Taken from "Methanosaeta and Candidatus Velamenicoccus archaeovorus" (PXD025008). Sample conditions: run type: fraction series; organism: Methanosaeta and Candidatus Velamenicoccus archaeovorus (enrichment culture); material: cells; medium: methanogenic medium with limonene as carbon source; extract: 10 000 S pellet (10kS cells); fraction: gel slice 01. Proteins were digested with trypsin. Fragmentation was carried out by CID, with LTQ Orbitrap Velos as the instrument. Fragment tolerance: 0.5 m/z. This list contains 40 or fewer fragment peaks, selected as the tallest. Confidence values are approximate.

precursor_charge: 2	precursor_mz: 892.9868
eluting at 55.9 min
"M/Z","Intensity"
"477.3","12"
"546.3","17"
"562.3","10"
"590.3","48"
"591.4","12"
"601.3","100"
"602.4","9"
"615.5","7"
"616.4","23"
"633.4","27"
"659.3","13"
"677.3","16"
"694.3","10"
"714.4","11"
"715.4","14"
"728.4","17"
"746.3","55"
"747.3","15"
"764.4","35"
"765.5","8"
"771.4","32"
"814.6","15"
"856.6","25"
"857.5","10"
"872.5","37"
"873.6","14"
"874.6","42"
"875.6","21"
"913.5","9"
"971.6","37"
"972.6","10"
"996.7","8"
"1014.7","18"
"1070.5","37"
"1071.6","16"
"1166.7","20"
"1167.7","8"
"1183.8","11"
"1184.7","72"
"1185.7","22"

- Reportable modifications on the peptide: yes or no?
  Nope.

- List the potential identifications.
  1. GISESQIVVTGIPLDEK [very strong, 99%]

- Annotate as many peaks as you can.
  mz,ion
601.3,y5
1184.7,b12
1070.5,y10
971.6,y9
872.5,y8
764.4,y14++
771.4,y7
1185.7,b12 M+1
1166.7,b12-H2O or y11-NH3
1014.7,b10
1071.6,b11
814.6,b8
873.6,y8 M+1
715.4,b7
714.4,y6
1183.8,y11
972.6,y9 M+1
913.5,b9
996.7,b10-H2O

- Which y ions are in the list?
  y5, y6, y7, y8, y9, y10, y11 and y14.

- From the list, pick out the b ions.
  b7, b8, b9, b10, b11 and b12.

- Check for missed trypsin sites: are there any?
  Missed cleavages: none.

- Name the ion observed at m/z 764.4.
  mz=764.4; ion=y14++; description=the last 14 residues (ESQIVVTGIPLDEK), charge 2+